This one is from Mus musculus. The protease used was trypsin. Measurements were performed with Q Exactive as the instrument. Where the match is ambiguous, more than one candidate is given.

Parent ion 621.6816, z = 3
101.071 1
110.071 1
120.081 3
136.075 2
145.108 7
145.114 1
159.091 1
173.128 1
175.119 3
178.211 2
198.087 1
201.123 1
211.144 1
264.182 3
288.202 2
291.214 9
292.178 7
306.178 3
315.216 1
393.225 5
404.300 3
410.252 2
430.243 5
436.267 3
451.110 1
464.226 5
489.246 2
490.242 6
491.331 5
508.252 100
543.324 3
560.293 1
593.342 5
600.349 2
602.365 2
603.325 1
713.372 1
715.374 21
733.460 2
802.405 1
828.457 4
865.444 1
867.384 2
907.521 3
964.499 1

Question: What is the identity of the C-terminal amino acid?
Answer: Lysine (K)

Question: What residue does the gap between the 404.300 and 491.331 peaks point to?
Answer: The match is serine (S): gap 87.031, residue mass 87.032.

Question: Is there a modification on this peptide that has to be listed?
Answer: Yes. On the peptide: an iTRAQ 4-plex tag on the N-terminus and an iTRAQ 4-plex tag on K15.

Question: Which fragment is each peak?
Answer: 715.374 b6 | 291.214 y1 | 145.108 cleaved tag | 430.243 b3 | 491.331 y3 | 828.457 b7 | 543.324 b4 | 907.521 y7 | 404.300 y2 | 602.365 y4-H2O | 600.349 b5 | 733.460 y5 | 101.071 imm. Q | 315.216 b2

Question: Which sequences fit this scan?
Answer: (itraq4)-GIDLGDIQSSIESIK(itraq4)
How sure: almost certain, 99%

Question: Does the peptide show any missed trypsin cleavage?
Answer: None present.